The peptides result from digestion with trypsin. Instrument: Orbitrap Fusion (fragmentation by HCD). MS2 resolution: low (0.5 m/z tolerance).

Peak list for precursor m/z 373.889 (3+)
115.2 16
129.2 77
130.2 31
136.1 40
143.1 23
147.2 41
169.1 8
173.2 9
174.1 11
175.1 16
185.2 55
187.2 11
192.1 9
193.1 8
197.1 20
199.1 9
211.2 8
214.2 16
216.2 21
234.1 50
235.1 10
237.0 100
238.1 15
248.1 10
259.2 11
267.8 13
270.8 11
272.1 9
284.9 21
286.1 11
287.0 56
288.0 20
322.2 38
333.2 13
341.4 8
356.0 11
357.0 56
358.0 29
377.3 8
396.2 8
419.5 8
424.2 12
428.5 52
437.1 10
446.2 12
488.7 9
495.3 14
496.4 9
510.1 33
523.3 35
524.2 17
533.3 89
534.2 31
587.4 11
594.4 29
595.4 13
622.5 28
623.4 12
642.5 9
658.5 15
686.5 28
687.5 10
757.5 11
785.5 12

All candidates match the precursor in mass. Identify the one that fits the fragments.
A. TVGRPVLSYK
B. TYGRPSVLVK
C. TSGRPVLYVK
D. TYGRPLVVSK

Option D: TYGRPLVVSK. For the b and y ions, the match counts are 3 for A, 6 for B, 3 for C and 9 for D.

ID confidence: 99%
Fragment ions: 129.2 = y1-H2O | 136.1 = immonium Y | 147.2 = y1 | 216.2 = y2-H2O | 234.1 = y2 | 237.0 = a2 | 322.2 = b3 | 333.2 = y3 | 428.5 = y8++ | 510.1 = y9++ | 642.5 = y6